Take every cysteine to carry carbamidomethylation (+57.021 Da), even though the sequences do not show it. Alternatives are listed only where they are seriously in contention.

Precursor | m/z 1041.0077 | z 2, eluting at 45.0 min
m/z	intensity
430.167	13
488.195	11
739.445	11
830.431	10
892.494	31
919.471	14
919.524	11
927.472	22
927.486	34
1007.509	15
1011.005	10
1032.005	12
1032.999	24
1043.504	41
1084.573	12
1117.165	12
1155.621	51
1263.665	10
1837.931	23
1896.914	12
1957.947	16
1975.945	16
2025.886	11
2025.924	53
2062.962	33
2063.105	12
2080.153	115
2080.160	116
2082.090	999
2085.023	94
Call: NEWGMTVEEIPYREISK, fairly confident
Modifications: none
Error: +3.5 ppm
Cleavages seen: 4 of 16
Taxon: Chryseobacterium nematophagum
Order not fixed by the main ion series: N1-E2, G4-V7, E8-I10, P11-K17
Fragment ions:
- 892.494: y7
- 1837.931: y15
- 919.471: y15++
- 430.167: b3
- 1032.005: precursor-H2O++
- 1263.665: y10

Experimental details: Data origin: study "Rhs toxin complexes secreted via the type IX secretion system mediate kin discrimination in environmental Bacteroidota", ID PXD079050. Species sampled: Chryseobacterium nematophagum. Conditions of this sample: material: culture supernatant (secreted proteins); time: overnight culture; extract: TCA precipitation. Protein cleavage by trypsin. For these measurements the instrument was timsTOF HT.